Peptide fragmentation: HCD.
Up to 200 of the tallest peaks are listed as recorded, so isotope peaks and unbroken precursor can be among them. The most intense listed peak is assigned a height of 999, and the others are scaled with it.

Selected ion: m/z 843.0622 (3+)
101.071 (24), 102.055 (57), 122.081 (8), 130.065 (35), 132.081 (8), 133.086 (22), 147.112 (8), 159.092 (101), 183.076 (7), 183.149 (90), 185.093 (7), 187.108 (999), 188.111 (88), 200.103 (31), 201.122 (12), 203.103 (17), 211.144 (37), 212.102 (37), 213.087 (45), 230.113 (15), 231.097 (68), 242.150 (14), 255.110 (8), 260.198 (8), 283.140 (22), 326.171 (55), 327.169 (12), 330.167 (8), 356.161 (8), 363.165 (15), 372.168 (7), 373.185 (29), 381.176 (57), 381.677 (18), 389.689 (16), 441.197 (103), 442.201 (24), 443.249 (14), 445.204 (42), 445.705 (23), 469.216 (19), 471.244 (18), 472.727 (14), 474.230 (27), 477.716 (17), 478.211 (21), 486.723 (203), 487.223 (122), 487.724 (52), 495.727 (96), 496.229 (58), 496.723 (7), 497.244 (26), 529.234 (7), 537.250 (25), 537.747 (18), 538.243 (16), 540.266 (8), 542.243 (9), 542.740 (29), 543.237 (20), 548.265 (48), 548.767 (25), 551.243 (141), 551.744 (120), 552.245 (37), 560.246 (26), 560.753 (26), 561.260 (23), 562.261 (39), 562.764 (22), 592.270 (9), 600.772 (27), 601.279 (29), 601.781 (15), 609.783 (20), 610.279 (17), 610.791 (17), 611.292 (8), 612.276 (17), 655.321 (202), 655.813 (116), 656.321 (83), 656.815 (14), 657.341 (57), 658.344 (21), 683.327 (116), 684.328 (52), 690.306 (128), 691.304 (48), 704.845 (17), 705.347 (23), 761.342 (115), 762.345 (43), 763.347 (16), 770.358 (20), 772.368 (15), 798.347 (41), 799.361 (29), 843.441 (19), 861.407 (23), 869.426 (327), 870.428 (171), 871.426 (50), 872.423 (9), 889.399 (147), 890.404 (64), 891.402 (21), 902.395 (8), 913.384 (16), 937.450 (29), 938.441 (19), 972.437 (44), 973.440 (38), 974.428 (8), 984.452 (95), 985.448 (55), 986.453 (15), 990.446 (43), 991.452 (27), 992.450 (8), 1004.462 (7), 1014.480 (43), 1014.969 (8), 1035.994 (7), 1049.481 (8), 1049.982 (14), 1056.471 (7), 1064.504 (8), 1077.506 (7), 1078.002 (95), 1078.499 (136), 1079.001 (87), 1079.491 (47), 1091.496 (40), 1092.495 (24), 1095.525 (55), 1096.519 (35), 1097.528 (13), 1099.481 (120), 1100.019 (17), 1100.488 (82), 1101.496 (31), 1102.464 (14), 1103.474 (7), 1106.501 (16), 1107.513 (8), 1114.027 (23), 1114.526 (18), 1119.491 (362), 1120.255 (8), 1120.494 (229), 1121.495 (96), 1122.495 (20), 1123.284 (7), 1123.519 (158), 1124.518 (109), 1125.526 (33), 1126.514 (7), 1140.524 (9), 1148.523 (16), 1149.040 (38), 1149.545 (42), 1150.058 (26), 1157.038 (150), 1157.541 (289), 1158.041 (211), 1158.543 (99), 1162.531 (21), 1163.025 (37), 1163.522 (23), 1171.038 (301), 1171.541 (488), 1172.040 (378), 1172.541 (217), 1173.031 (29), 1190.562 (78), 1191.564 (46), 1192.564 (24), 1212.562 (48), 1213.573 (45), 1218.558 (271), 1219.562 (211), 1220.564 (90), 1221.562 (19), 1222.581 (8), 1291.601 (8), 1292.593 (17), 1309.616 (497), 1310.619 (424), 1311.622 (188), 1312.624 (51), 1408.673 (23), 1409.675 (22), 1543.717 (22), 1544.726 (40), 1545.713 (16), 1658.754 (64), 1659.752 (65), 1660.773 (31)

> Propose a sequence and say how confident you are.
DRTTSEAQTEVPLDDPDRAGWPA
Est. probability: 99%

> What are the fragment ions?
m/z 187.11: y2
m/z 1309.62: y12
m/z 1171.54: b21^2 M+1
m/z 1310.62: y12 M+1
m/z 1172.04: b21^2 M+2
m/z 1119.49: b10
m/z 869.43: y8
m/z 1171.04: b21^2
m/z 1218.56: b11
m/z 1120.49: b10 M+1
m/z 1172.54: b21^2 M+3
m/z 1219.56: b11 M+1
m/z 486.72: b9-H2O^2
m/z 1311.62: y12 M+2
m/z 870.43: y8 M+1
m/z 889.40: b8
m/z 551.24: b10-H2O^2
m/z 1078.50: b20^2 M+1
m/z 690.31: b6
m/z 487.22: b9-H2O^2 M+1
m/z 1099.48: y10
m/z 551.74: b10-H2O^2 M+1
m/z 683.33: int. PDRAGW
m/z 761.34: b7
m/z 441.20: int. PLDD
m/z 159.09: imm. W
m/z 495.73: b9^2
m/z 1121.50: b10 M+2
m/z 984.45: y9
m/z 1078.00: b20^2
m/z 1220.56: b11 M+2
m/z 183.15: int. PL-CO
m/z 188.11: y2 M+1
m/z 1079.00: b20^2 M+2
m/z 1100.49: y10 M+1
m/z 1190.56: a11
m/z 231.10: int. TE
m/z 1659.75: b15 M+1
m/z 1658.75: b15
m/z 890.40: b8 M+1
m/z 496.23: b9^2 M+1
m/z 102.06: imm. E
m/z 381.18: b7^2
m/z 657.34: y6
m/z 326.17: int. EVP
m/z 985.45: y9 M+1
m/z 684.33: int. PDRAGW M+1
m/z 487.72: b9-H2O^2 M+2
m/z 1312.62: y12 M+3
m/z 871.43: y8 M+2
m/z 691.30: b6 M+1
m/z 1212.56: y11
m/z 1191.56: a11 M+1
m/z 1213.57: y11 M+1
m/z 213.09: int. DP
m/z 972.44: b9-H2O
m/z 990.45: b9
m/z 762.35: b7 M+1
m/z 445.20: b8^2
m/z 1544.73: b14 M+1
m/z 1091.50: a10
m/z 973.44: b9-H2O M+1
m/z 212.10: int. QT-H2O
m/z 211.14: int. PL
m/z 1163.03: b21-NH3^2 M+1
m/z 552.25: b10-H2O^2 M+2
m/z 200.10: int. AQ
m/z 1101.50: y10 M+2
m/z 601.28: b11-H2O^2 M+1
m/z 373.19: b3
m/z 991.45: b9 M+1
m/z 600.77: b11-H2O^2
m/z 474.23: b4
m/z 560.75: b10^2 M+1
m/z 560.25: b10^2
m/z 497.24: int. PDRAG
m/z 101.07: imm. Q
m/z 1092.50: a10 M+1
m/z 1192.56: a11 M+2
m/z 442.20: int. PLDD M+1
m/z 861.41: a8
m/z 561.26: b10^2 M+2
m/z 1408.67: y13
m/z 445.71: b8^2 M+1
m/z 1163.52: b21-NH3^2 M+2
m/z 705.35: y13^2 M+1
m/z 1543.72: b14
m/z 1409.68: y13 M+1
m/z 891.40: b8 M+2
m/z 658.34: y6 M+1
m/z 1162.53: b21-NH3^2
m/z 609.78: b11^2
m/z 1122.50: b10 M+3
m/z 1221.56: b11 M+3
m/z 471.24: int. RAGW
m/z 381.68: b7^2 M+1
m/z 203.10: int. TT
m/z 1292.59: y12-NH3
m/z 610.28: b11^2 M+1
m/z 704.85: y13^2
m/z 763.35: b7 M+2
m/z 986.45: y9 M+2
m/z 772.37: y7
m/z 230.11: int. QT
m/z 601.78: b11-H2O^2 M+2
m/z 1102.46: b10-NH3
m/z 1049.98: b19^2 M+1
m/z 872.42: y8 M+3
m/z 255.11: b2-NH3
m/z 992.45: b9 M+2
m/z 1291.60: y12-H2O
m/z 1049.48: b19^2
m/z 330.17: int. TEV
m/z 1103.47: b10-NH3 M+1
m/z 372.17: b7-H2O^2
m/z 185.09: int. DP-CO

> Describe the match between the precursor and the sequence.
The calculated m/z is 843.0614, so the error is +1.0 ppm.